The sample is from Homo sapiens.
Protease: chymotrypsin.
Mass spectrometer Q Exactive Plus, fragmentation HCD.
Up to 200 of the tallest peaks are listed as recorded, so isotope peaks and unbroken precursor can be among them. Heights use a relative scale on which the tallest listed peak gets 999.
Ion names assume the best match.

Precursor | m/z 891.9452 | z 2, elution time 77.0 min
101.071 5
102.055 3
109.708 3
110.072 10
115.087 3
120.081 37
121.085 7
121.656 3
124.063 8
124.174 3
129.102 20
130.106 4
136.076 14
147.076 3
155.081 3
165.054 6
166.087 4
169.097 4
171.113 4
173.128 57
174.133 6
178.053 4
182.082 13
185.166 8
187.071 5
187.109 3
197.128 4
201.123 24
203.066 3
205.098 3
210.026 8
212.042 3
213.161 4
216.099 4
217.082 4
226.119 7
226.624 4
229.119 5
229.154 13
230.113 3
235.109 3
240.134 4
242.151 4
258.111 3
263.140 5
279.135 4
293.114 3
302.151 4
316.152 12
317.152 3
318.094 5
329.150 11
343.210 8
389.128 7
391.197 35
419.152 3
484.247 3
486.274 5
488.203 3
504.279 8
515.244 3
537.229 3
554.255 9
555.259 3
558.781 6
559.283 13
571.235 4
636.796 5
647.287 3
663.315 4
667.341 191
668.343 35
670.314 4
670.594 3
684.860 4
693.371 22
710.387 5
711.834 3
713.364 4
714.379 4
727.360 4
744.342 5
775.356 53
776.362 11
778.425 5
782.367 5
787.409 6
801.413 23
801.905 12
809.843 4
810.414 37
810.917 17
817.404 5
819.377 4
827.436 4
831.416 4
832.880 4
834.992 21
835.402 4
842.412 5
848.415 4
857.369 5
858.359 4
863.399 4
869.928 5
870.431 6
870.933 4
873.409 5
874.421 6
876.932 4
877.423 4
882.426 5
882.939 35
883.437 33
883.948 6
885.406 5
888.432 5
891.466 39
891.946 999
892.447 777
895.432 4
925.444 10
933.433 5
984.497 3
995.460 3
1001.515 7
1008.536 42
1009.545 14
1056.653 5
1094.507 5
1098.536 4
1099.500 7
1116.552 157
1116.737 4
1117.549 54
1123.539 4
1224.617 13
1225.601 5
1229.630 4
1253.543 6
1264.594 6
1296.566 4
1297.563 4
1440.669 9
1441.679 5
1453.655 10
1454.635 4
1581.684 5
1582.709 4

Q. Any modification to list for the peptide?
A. Negative.

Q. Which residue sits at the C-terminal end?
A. That is tyrosine (Y).

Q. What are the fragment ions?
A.
182.082: y1 +Y
554.255: y4 +RSE
667.341: y5 +I
782.367: y6 +D
1008.536: y8 +LL
1224.617: y10 +TD
1440.669: y12 +SE
842.412: y14++ +SR
187.109: b2 +VS
343.210: b3 +R
559.283: b5 +SE
775.356: b7 +TD
888.432: b8 +L
1001.515: b9 +L
1116.552: b10 +D
558.781: b10++
1229.630: b11 +I
693.371: b12++ +R
801.413: b14++ +SE
293.114: y2-H2O
537.229: y4-NH3
711.834: y12-H2O++
169.097: b2-H2O
870.431: b8-H2O
984.497: b9-NH3
1098.536: b10-H2O
684.860: b12-NH3++
882.939: precursor-H2O++
891.946: precursor++
201.123: int(DL-CO)
217.082: int(SE)
229.119: int(DL)
102.055: immonium E
136.076: immonium Y
555.259: y4 isotope
668.343: y5 isotope
776.362: b7 isotope
883.437: precursor-H2O++ isotope
892.447: precursor++ isotope
1009.545: y8 isotope
1117.549: b10 isotope
1441.679: y12 isotope

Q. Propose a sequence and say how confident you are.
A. VSRSETDLLDIRSEY
ID confidence: very strong, 99%